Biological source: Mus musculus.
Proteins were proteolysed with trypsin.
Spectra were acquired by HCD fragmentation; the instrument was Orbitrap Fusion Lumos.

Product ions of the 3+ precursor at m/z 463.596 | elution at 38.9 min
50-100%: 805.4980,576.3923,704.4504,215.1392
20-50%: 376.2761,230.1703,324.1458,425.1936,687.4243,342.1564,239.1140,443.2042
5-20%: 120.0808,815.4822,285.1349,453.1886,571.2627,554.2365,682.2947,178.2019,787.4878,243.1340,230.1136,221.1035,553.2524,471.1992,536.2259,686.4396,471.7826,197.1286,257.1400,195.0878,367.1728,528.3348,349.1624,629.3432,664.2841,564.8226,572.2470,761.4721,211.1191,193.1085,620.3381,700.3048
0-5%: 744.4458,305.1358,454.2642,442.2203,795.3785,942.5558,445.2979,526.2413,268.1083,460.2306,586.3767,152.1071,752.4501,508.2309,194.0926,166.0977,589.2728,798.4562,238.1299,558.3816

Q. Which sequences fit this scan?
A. LEGFHTQISK[TMT6plex]
Match probability: 0.99

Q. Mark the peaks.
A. imm F 120.0808, int HT-CO 211.1191, a2 215.1392, int HT-H2O 221.1035, int TQ 230.1136, tag ion 230.1703, int HT 239.1140, b2 243.1340, int FH-CO 257.1400, int FH 285.1349, int GFH 342.1564, int HTQ-H2O 349.1624, int HTQ 367.1728, y1 376.2761, int GFHT 443.2042, y2-H2O 445.2979, int EGFH 471.1992, y6++ 471.7826, y3-H2O 558.3816, y8-H2O++ 564.8226, y3 576.3923, y9-H2O++ 629.3432, y4-H2O 686.4396, y4-NH3 687.4243, y4 704.4504, y5-H2O 787.4878, b7-H2O 795.3785, y5 805.4980, y6 942.5558

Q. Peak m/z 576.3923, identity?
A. The peak at m/z 576.3923 is y3: the last 3 residues (ISK), charge 1+.

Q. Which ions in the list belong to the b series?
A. b2.

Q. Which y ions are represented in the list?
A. y1, y3, y4, y5 and y6.

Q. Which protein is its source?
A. Proteasome activator complex subunit 1 (Psme1, P97371), residues 167 to 176.